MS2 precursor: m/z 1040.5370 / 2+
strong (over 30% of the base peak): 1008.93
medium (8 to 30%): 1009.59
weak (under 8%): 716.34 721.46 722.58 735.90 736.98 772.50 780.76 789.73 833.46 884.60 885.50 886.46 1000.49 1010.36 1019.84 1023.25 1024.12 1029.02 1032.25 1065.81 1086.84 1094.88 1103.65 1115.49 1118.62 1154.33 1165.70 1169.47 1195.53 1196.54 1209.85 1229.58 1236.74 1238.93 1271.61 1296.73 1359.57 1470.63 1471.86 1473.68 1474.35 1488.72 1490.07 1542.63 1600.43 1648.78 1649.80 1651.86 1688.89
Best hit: [+229.1629]-YSLQYYM[+15.9949]GLAEELVR
Probability correct: 0.90
Chemical formula: C92[13C]4H147N20[15N]O28S | Calculated monoisotopic mass: 2079.0550 Da | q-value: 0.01 | Protein: Pyruvate carboxylase, mitochondrial (PC, P11498) | Species: Homo sapiens
Assigned peaks: y11+ (1359.57)

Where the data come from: The biological source of the sample is Homo sapiens. Enzyme used for proteolysis: trypsin. Which instrument and fragmentation? Orbitrap Fusion and CID. Expect fragment mass errors of up to 0.5 m/z.